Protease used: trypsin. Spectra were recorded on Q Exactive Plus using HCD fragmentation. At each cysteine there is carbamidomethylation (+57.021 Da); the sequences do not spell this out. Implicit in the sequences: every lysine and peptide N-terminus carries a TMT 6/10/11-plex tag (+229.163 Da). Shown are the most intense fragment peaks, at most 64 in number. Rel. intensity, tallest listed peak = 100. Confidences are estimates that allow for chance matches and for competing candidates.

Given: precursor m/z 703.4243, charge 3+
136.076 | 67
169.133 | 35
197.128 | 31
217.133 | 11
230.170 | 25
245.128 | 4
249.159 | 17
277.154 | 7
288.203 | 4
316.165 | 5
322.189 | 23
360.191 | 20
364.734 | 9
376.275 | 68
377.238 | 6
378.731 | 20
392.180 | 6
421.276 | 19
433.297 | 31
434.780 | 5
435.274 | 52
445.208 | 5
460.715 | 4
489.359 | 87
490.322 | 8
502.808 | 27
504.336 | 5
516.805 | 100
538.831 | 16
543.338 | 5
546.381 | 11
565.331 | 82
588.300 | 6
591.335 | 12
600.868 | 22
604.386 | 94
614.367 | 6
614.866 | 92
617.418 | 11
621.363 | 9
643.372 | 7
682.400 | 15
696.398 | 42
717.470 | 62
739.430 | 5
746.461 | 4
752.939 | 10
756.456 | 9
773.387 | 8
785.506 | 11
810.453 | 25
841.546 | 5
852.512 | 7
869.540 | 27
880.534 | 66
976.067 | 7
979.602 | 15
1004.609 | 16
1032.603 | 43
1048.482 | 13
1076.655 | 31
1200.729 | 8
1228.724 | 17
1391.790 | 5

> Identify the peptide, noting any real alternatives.
RQEILYPVYLDLK (near certain, 99%)

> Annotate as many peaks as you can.
Y immonium: 136.076
int(PV-28): 169.133
int(PV): 197.128
tag ion: 230.170
int(LY-28): 249.159
int(LY): 277.154
b3^2: 322.189
int(YPV): 360.191
y1: 376.275
b4^2: 378.731
int(YLD): 392.180
b5^2: 435.274
y2: 489.359
b6^2: 516.805
y7^2: 538.831
b7^2: 565.331
int(PVYLD): 588.300
y3: 604.386
b8^2: 614.866
b3: 643.372
b9^2: 696.398
y4: 717.470
b4-17: 739.430
b10^2: 752.939
b4: 756.456
b11^2: 810.453
a5: 841.546
b5-17: 852.512
b5: 869.540
y5: 880.534
y6: 979.602
a6: 1004.609
b6: 1032.603
y7: 1076.655
a8: 1200.729
b8: 1228.724
b9: 1391.790
Probable second peptide in the scan: EIDADM[Oxidation]QPFAEALGK [z=3] - y2 433.297, y3 546.381, y4 617.418, y5 746.461, b5 773.387, b7 1048.482